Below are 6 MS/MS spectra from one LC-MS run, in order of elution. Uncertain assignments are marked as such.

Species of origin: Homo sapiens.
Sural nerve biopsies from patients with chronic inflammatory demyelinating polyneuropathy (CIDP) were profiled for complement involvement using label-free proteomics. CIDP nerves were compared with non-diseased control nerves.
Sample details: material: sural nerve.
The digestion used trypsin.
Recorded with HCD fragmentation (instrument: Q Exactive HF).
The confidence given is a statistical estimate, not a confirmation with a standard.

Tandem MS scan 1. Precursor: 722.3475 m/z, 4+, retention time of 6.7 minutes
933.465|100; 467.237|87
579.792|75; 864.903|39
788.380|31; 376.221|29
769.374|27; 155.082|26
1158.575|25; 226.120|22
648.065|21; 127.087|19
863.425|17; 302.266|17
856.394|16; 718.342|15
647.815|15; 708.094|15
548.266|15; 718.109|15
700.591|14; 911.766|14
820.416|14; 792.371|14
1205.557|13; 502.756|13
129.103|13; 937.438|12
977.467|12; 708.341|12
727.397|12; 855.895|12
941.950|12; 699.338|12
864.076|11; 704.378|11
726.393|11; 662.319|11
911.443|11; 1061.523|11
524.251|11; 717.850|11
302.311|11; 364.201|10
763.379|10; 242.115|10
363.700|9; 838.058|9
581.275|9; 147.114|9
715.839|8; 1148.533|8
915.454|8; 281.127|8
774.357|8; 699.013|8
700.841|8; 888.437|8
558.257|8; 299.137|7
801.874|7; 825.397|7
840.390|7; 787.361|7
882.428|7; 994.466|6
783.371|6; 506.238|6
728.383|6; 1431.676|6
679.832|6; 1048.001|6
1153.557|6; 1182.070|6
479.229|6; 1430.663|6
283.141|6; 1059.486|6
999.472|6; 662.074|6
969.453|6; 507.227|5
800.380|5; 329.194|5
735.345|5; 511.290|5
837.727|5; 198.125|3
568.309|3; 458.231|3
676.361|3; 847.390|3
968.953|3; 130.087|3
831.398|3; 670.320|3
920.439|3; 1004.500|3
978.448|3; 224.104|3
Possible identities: {"GPSGPQGPGGPP(+15.99)GPKGNSGEPGAP(+15.99)GSKGDTGAK": "moderate, 70%"}
Interpreted peaks: a(2) (127.09) | y(1)-H2O (129.10) | y(1)-NH3 (130.09) | y(1) (147.11) | b(2) (155.08) | int. PQ-CO (198.13) | b(3)-H2O (224.10) | int. PQ (226.12) | b(3) (242.12) | b(4)-H2O (281.13) | int. GPQ (283.14) | b(4) (299.14) | y(4) (376.22) | y(10)-H2O^2 (458.23) | y(10)^2 (467.24) | int. PGGPP(+15.99)G (479.23) | y(11)^2 (502.76) | b(6)-H2O (506.24) | b(6)-NH3 (507.23) | b(6) (524.25) | y(6) (548.27) | int. P(+15.99)GSKGD (558.26) | y(13)^2 (579.79) | b(7) (581.28) | y(30)^4 (662.07) | b(16)-H2O^2 (662.32) | y(7) (676.36) | y(23)^3 (699.01) | y(32)^4 (708.09) | y(32)^4 iso1 (708.34) | precursor-H2O^4 (717.85) | b(9) (735.35) | y(26)^3 (769.37) | b(10)-H2O (774.36) | y(27)^3 (788.38) | b(10) (792.37) | b(19)^2 (800.38) | y(18)^2 (801.87) | y(9) (820.42) | b(29)^3 (837.73) | b(29)^3 iso1 (838.06) | b(20)-H2O^2 (855.90) | b(20)-NH3^2 (856.39) | y(29)^3 (863.43) | b(20)^2 (864.90) | y(30)^3 (882.43) | y(31)^3 (911.44) | y(10)-H2O (915.45) | y(10) (933.47) | b(22)^2 (941.95) | b(23)-NH3^2 (968.95) | b(23)-NH3^2 iso1 (969.45) | b(23)^2 (977.47) | y(22)^2 (999.47) | y(11) (1004.50) | y(23)^2 (1048.00) | b(13) (1059.49) | y(12) (1061.52) | y(26)^2 (1153.56) | y(13) (1158.58) | y(27)^2 (1182.07) | y(16) (1431.68)

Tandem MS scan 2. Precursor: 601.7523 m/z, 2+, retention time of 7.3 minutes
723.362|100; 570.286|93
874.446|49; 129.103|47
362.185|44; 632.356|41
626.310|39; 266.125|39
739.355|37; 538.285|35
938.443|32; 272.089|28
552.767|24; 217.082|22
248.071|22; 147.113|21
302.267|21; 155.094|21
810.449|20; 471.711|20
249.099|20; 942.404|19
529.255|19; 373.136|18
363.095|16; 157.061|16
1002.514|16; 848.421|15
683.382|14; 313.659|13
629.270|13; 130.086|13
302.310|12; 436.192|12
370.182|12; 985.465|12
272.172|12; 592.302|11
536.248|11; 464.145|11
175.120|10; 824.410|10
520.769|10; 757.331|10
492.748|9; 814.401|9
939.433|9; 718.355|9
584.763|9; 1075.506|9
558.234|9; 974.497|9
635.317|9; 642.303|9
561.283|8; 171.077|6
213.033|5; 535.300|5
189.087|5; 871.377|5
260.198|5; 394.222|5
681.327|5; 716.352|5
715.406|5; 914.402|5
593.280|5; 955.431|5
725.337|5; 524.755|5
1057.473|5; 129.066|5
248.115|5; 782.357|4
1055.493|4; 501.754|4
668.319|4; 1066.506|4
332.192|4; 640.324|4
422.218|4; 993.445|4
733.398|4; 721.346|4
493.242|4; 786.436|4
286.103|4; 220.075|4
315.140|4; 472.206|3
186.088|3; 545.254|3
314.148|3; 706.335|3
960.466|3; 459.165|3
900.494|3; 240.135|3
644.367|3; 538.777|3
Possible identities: {"SC(+57.02)DTP(+15.99)PPC(+57.02)PR": "moderate, 70%"}
Interpreted peaks: y(1) (175.12) | a(2) (220.08) | b(2) (248.07) | y(2) (272.17) | y(5)^2 (313.66) | b(3) (363.10) | y(6)^2 (370.18) | b(4) (464.15) | y(4) (529.26) | y(9)^2 (558.23) | y(5) (626.31) | y(6) (739.36) | y(8) (955.43)

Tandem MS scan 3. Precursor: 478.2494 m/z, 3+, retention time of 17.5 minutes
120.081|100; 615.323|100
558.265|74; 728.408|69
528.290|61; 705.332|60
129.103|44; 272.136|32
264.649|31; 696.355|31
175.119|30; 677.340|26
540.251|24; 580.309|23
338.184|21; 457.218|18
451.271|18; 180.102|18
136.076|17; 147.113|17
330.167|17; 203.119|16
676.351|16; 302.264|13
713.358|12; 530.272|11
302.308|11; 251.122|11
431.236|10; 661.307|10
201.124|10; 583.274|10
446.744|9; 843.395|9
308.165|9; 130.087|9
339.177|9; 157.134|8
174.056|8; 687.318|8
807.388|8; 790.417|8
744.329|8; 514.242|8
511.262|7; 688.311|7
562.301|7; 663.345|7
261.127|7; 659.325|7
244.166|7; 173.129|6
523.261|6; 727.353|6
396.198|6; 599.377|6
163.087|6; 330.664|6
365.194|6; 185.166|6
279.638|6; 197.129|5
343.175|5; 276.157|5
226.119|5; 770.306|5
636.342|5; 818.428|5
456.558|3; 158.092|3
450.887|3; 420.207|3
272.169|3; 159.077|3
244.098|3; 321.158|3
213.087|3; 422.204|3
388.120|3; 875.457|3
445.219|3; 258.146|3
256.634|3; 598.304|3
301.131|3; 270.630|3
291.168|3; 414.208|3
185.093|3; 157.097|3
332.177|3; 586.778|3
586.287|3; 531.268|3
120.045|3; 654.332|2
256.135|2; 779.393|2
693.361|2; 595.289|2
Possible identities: {"RN(+0.98)ANTFISPQQR": "strong, 90%"}
PTMs: deamidation on N2
Formula: C60H97N21O20
Precursor mass error: +3.1 ppm
Backbone bonds with an ion: 9 of 11
Interpreted peaks: imm. F (120.08) | int. SP-CO (157.10) | y(1)-NH3 (158.09) | b(3)-H2O^2 (163.09) | int. IS-CO (173.13) | y(1) (175.12) | int. SP (185.09) | int. IS (201.12) | int. PQ (226.12) | y(4)-NH3^2 (256.14) | y(4)^2 (264.65) | b(5)-H2O^2 (270.63) | b(2) (272.14) | b(5)^2 (279.64) | y(5)^2 (308.17) | b(3) (343.18) | y(3)-NH3 (414.21) | y(3) (431.24) | b(4) (457.22) | y(4)-NH3 (511.26) | y(4) (528.29) | a(5) (530.27) | b(5)-H2O (540.25) | b(5) (558.27) | y(5)-NH3 (598.30) | y(5) (615.32) | a(6) (677.34) | b(6)-H2O (687.32) | b(6)-NH3 (688.31) | b(6) (705.33) | y(6) (728.41) | b(7) (818.43)

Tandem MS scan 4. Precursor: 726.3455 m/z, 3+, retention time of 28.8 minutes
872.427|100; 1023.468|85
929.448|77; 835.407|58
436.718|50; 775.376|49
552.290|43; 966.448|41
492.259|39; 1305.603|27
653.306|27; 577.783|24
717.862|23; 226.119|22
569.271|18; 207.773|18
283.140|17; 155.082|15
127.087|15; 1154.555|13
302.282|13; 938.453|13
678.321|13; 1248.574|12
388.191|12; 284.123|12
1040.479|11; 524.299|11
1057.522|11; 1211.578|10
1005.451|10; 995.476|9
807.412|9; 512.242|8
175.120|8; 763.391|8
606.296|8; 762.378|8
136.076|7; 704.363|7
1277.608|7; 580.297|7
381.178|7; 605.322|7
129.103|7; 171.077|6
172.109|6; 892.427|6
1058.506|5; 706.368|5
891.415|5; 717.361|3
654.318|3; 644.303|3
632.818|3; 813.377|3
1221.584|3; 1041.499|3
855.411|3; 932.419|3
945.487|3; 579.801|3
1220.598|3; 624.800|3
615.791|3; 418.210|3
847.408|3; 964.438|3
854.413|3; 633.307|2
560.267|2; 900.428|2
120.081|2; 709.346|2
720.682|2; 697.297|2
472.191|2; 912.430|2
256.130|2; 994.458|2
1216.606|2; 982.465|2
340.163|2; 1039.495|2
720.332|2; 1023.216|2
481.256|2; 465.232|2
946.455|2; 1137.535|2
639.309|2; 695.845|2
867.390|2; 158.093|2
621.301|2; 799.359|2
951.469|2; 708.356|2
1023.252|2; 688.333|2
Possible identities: {"RGPP(+15.99)GAPGEMGPQGPPGEP(+15.99)GFR": "moderate, 70%"}
Interpreted peaks: imm. F (120.08) | int. GP-CO (127.09) | int. GP (155.08) | y(1)-NH3 (158.09) | int. P(+15.99)G (171.08) | y(1) (175.12) | int. PQ (226.12) | int. GPQ (283.14) | int. PGE (284.12) | int. GPQG (340.16) | int. PPGE (381.18) | y(7)^2 (388.19) | b(9)^2 (418.21) | y(8)^2 (436.72) | y(9)^2 (465.23) | b(5) (481.26) | y(4) (492.26) | b(11)^2 (512.24) | a(6) (524.30) | b(6) (552.29) | y(11)-NH3^2 (569.27) | y(11)^2 (577.78) | y(12)^2 (606.30) | b(13)-H2O^2 (615.79) | y(5) (621.30) | b(13)^2 (624.80) | b(14)-H2O^2 (644.30) | b(14)^2 (653.31) | y(6) (678.32) | b(8) (706.37) | precursor-H2O^3 (720.33) | precursor-NH3^3 (720.68) | y(7) (775.38) | a(9) (807.41) | y(16)^2 (813.38) | b(9) (835.41) | y(8)-H2O (854.41) | y(8)-NH3 (855.41) | y(8) (872.43) | b(19)-NH3^2 (891.42) | y(9)-NH3 (912.43) | y(9) (929.45) | a(10) (938.45) | b(10) (966.45) | y(20)^2 (982.47) | a(11) (995.48) | b(11)-H2O (1005.45) | b(11) (1023.47) | y(10)-H2O (1039.50) | y(10)-NH3 (1040.48) | y(10) (1057.52) | y(11)-NH3 (1137.54) | y(11) (1154.56) | y(12) (1211.58) | b(13) (1248.57) | a(14) (1277.61) | b(14) (1305.60)

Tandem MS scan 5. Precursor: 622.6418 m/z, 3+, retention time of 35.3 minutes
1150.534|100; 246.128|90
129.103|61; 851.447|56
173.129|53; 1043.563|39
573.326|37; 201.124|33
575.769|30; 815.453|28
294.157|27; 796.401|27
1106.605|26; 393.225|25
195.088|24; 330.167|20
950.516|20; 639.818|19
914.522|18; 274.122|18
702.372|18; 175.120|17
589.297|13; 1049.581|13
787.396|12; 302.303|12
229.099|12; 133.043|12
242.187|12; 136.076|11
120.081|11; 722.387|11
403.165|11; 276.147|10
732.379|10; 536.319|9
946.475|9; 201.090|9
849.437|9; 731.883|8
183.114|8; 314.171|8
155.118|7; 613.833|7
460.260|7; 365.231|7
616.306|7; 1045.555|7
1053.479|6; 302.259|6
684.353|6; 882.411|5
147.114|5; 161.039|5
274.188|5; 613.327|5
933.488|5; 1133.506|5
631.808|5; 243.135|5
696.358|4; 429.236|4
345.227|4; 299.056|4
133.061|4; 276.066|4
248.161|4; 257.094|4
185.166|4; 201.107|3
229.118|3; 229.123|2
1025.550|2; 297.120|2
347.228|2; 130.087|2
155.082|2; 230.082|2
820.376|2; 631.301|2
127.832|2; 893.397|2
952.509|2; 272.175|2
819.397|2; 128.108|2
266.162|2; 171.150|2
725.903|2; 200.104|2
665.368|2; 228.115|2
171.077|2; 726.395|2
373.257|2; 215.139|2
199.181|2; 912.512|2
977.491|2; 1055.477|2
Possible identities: {"C(+57.02)LEALKPGNC(+57.02)GEYVVR at M+1": "very strong, 99%"}
PTMs: carbamidomethylation on C1 and carbamidomethylation on C10
Formula: C79H129N23O25S2
Backbone bonds with an ion: 13 of 15
Interpreted peaks: a(1) (133.04) | imm. Y (136.08) | y(1) (175.12) | a(2) (246.13) | b(2) (274.12) | y(2) (274.19) | int. LEA (314.17) | y(3) (373.26) | b(3) (403.17) | y(4) (536.32) | y(10)^2 (575.77) | precursor-H2O^3 (616.31) | y(11)-NH3^2 (631.30) | y(11)-NH3^2 iso1 (631.81) | y(11)^2 (639.82) | y(5) (665.37) | y(12)^2 (696.36) | y(6) (722.39) | y(13)^2 (731.88) | y(13)^2 iso1 (732.38) | y(14)-H2O^2 (787.40) | y(14)^2 (796.40) | b(8)-H2O (851.45) | y(7) (882.41) | y(9) (1053.48) | y(10)-NH3 (1133.51) | y(10) (1150.53)

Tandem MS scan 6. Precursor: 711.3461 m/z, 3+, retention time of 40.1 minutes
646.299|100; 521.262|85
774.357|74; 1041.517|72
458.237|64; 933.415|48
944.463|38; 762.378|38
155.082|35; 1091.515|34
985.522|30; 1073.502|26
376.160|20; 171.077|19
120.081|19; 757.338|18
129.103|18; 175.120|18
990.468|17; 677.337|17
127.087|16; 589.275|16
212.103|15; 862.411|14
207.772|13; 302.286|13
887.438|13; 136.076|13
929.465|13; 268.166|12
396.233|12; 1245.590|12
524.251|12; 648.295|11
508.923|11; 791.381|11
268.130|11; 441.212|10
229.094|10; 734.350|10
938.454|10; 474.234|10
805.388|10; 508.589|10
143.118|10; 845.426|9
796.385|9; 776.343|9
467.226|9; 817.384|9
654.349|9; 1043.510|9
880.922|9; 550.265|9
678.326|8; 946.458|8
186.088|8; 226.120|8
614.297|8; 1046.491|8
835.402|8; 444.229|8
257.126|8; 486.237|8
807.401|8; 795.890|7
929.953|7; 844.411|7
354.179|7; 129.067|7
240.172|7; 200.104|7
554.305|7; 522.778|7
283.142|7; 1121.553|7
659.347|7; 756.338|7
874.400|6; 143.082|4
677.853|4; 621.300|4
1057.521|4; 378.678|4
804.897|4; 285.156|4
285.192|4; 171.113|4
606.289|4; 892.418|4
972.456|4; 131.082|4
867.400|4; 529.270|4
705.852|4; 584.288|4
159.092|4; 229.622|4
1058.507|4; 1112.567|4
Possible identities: {"GAAGPP(+15.99)GPP(+15.99)GAAGTPGLQGMPGER": "strong, 85%"}
PTMs: oxidation on P6 and oxidation on P9
Formula: C89H142N28O31S
Precursor mass error: +2.3 ppm
Backbone bonds with an ion: 18 of 23
Interpreted peaks: int. GP-CO (127.09) | b(2) (129.07) | int. AA (143.08) | int. GL-CO (143.12) | int. GP (155.08) | int. P(+15.99)G (171.08) | int. GL (171.11) | y(1) (175.12) | int. QG (186.09) | b(3) (200.10) | int. AGP (226.12) | y(4)^2 (229.62) | b(4) (257.13) | int. GPP(+15.99) (268.13) | int. PGL (268.17) | b(5) (354.18) | y(7)-H2O^2 (378.68) | y(4)-NH3 (441.21) | y(8)^2 (444.23) | y(4) (458.24) | b(6) (467.23) | y(10)^2 (521.26) | b(7) (524.25) | int. PGLQGM (584.29) | y(5) (589.28) | b(8) (621.30) | y(6) (646.30) | b(9) (734.35) | y(7)-NH3 (757.34) | y(7) (774.36) | y(17)-H2O^2 (795.89) | y(17)-NH3^2 (796.39) | y(17)^2 (804.90) | b(11) (862.41) | y(19)-H2O^2 (880.92) | y(8) (887.44) | y(20)-NH3^2 (929.95) | y(20)^2 (938.45) | y(9) (944.46) | b(13)-H2O (972.46) | b(13) (990.47) | y(10) (1041.52) | b(14)-H2O (1073.50) | b(14) (1091.52) | b(16) (1245.59)